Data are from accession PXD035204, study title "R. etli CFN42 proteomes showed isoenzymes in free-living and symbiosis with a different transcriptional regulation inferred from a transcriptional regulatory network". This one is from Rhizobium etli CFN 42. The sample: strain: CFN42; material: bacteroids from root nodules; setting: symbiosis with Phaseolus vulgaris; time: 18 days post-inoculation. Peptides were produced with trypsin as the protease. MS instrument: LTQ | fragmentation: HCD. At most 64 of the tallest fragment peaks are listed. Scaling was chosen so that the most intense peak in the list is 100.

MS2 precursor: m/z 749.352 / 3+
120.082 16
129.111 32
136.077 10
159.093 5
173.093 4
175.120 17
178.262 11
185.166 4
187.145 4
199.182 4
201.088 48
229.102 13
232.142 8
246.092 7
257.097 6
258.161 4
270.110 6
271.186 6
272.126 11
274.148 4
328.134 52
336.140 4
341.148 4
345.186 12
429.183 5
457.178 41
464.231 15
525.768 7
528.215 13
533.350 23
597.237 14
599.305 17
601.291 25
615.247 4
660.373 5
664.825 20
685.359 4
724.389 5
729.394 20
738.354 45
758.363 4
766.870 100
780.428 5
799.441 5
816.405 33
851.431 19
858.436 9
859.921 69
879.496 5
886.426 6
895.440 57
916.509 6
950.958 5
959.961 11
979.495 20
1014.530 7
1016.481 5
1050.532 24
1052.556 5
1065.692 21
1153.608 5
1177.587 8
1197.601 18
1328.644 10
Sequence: C(pyrocam)IAEASVGFMFAQLHHSAMR
How sure: 0.75
Assignments:
120.082 16 Imm-F
129.111 32 n/a
136.077 10 n/a
159.093 5 n/a
173.093 4 internal-AE-CO
175.120 17 y1
178.262 11 n/a
185.166 4 n/a
187.145 4 n/a
199.182 4 n/a
201.088 48 internal-AE
229.102 13 a2
232.142 8 n/a
246.092 7 n/a
257.097 6 b2
258.161 4 n/a
270.110 6 n/a
271.186 6 n/a
272.126 11 internal-AEA
274.148 4 n/a
328.134 52 b3
336.140 4 internal-GFM
341.148 4 n/a
345.186 12 n/a
429.183 5 a4
457.178 41 b4
464.231 15 y4
525.768 7 y9^2
528.215 13 b5
533.350 23 n/a
597.237 14 b6-H2O
599.305 17 y10^2
601.291 25 y5
615.247 4 b6
660.373 5 n/a
664.825 20 y11^2
685.359 4 n/a
724.389 5 n/a
729.394 20 n/a
738.354 45 y6
758.363 4 y13-NH3^2
766.870 100 y13^2
780.428 5 n/a
799.441 5 n/a
816.405 33 y14^2
851.431 19 y7
858.436 9 n/a
859.921 69 y15^2
879.496 5 n/a
886.426 6 n/a
895.440 57 y16^2
916.509 6 n/a
950.958 5 y17-H2O^2
959.961 11 y17^2
979.495 20 y8
1014.530 7 n/a
1016.481 5 n/a
1050.532 24 y9
1052.556 5 n/a
1065.692 21 n/a
1153.608 5 n/a
1177.587 8 n/a
1197.601 18 y10
1328.644 10 y11